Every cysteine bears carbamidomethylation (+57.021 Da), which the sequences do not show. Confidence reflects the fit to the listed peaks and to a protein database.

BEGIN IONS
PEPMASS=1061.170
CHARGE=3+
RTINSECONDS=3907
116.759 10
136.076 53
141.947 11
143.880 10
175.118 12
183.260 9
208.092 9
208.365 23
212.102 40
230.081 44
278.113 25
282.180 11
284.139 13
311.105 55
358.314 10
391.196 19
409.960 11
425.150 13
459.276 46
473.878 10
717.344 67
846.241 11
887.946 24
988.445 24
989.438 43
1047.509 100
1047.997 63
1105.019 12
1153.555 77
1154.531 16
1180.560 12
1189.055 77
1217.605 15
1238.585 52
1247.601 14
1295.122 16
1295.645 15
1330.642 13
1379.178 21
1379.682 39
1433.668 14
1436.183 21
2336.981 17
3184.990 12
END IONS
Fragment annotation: [(1047.509, "y19(2+)"), (1153.555, "y21(2+)"), (1189.055, "y22(2+)"), (717.344, "y13(2+)"), (311.105, "b2"), (136.076, "imm Y"), (1238.585, "y23(2+)"), (459.276, "y3"), (212.102, "internal NP"), (1379.682, "y26(2+) 13C"), (887.946, "y16(2+)"), (1436.183, "y27(2+)"), (1379.178, "y26(2+)"), (1295.122, "y24(2+)"), (1433.668, "y13"), (425.150, "b3"), (1330.642, "y25(2+)"), (175.118, "y1"), (1105.019, "y20(2+)"), (1180.560, "y22-NH3(2+)"), (282.180, "internal PAI")]
Likeliest peptide: YM(ox)NPAIVAPDGFDIIDMTAGGQINSDQRR
Est. probability: 90%
Elemental formula: C135H213N39O46S2 | Share of listed intensity explained: 64% | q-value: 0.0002 | Neutral mass: 3180.488 Da

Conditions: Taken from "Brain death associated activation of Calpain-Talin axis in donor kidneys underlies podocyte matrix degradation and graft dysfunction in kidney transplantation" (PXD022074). Source species: Homo sapiens. Sample details: run type: fraction series; material: kidney cortex biopsy, pooled; fraction: gel slice 05. Digestion of the proteins employed trypsin. MS/MS acquired on Q Exactive HF.